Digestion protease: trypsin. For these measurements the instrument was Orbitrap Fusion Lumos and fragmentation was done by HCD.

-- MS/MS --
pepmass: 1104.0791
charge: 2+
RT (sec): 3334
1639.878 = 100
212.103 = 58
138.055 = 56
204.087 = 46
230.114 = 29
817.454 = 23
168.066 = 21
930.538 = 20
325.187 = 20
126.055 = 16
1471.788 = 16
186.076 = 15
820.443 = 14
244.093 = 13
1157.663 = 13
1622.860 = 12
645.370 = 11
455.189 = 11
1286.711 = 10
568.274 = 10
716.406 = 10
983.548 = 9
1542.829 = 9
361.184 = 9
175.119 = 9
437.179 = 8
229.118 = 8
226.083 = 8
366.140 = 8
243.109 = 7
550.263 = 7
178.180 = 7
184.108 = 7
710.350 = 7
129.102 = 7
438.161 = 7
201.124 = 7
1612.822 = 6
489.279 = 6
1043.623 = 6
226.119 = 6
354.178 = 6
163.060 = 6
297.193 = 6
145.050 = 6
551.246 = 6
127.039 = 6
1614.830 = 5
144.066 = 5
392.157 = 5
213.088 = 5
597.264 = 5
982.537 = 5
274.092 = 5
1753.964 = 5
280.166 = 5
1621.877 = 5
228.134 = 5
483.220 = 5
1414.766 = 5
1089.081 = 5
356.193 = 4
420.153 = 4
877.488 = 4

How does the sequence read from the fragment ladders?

In neutral form, the 2+ precursor at m/z 1104.0791 has a mass of 2206.144 Da.

Reading from the C-terminal end, the y series starts at water plus a proton (19.018):
y1 175.119: +156.101 = R
y(n) 361.184: +186.065 = a gap that could be W, or A + D, or E + G
y(n) 489.279: +128.095 = K
y(n) 645.370: +156.091 = a gap that could be R, or G + V
y(n) 716.406: +71.036 = A
y(n) 817.454: +101.048 = T
y(n) 930.538: +113.084 = L/I
y(n) 1043.623: +113.085 = L/I
y(n) 1157.663: +114.040 = N
y(n) 1286.711: +129.048 = E
y(n) 1414.766: +128.055 = Q
y(n) 1471.788: +57.022 = G
y(n) 1542.829: +71.041 = A
y(n) 1639.878: +97.049 = P
Gap between the last y ion and the whole peptide (MH+): 567.27 = an unresolved gap

The b series is read from the N-terminus and starts from a proton (1.007):
b2 244.093: +243.086 = a gap that could be D + Q, or E + N, or G + W
b4 455.189: +211.096 = a gap that could be N + P
b5 568.274: +113.085 = L/I

Partial sequence: [gap 243.086][gap 211.096]LPAGQENLLTA[gap 156.091]K[gap 186.065]R. L stands for leucine or isoleucine, which have the same mass.

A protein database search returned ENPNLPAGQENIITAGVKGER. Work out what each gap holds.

- EN: calculated 243.086, observed 243.086
- PN: calculated 211.096, observed 211.096
- GV: calculated 156.090, observed 156.091
- GE: calculated 186.064, observed 186.065
Peptide mass: 2206.134 Da (calculated).

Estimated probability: 99%
Matched peaks: [(175.119, "y1+"), (361.184, "y3+"), (489.279, "y4+"), (645.370, "y6+"), (716.406, "y7+"), (817.454, "y8+"), (930.538, "y9+"), (1043.623, "y10+"), (1157.663, "y11+"), (1286.711, "y12+"), (1414.766, "y13+"), (1471.788, "y14+"), (1542.829, "y15+"), (1639.878, "y16+"), (820.443, "y16++"), (982.537, "y19++"), (244.093, "b2+"), (455.189, "b4+"), (568.274, "b5+"), (1621.877, "y16-H2O+"), (1622.860, "y16-NH3+"), (226.083, "b2-H2O+"), (437.179, "b4-H2O+"), (438.161, "b4-NH3+"), (550.263, "b5-H2O+"), (551.246, "b5-NH3+"), (184.108, "internal NP-CO"), (212.103, "internal NP"), (226.119, "internal PAG"), (228.134, "internal NL"), (230.114, "internal TAG"), (325.187, "internal PNL"), (354.178, "internal PAGQ"), (483.220, "internal PAGQE"), (597.264, "internal PAGQEN")]